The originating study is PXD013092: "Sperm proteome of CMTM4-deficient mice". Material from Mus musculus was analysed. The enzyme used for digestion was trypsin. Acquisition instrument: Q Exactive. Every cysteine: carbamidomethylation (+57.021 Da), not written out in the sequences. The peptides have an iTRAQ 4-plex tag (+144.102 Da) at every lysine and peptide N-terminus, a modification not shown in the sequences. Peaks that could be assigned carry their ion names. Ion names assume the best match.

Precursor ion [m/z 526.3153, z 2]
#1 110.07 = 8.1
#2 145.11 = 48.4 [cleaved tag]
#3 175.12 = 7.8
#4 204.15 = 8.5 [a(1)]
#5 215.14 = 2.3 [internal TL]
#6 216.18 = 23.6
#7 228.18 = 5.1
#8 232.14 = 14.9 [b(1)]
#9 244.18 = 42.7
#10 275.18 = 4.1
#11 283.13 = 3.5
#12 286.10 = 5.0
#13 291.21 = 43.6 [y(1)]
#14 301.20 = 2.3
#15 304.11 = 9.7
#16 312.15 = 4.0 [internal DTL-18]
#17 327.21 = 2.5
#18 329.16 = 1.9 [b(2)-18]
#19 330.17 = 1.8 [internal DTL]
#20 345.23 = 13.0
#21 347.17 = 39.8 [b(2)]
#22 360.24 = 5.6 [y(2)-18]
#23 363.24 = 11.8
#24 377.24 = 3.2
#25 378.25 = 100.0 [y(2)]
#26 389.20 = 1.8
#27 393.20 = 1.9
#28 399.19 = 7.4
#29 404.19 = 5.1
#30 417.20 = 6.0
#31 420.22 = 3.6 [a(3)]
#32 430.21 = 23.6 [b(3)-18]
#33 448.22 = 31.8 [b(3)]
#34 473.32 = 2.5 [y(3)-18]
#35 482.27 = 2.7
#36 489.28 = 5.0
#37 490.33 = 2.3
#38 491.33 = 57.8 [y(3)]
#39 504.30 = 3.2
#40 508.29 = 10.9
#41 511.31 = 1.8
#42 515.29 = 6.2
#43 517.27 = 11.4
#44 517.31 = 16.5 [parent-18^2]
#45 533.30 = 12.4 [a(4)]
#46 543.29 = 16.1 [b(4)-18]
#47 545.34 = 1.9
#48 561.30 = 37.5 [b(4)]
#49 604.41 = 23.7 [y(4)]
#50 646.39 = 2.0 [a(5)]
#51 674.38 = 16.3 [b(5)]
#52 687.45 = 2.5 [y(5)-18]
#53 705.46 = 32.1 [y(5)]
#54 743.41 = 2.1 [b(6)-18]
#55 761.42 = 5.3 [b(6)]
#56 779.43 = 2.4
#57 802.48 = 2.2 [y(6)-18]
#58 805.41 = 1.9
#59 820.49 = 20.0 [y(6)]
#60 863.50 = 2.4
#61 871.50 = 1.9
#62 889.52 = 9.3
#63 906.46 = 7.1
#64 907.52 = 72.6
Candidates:
* SDTLISK | 0.99
Intensity explained: 65%; Backbone bonds with an ion: 6 of 6; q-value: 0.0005; Protein: Alpha-2-macroglobulin receptor-associated protein (Lrpap1, P55302); Protein positions: 217-223; Measured neutral mass: 1050.616 Da; Order not fixed by the main ion series: none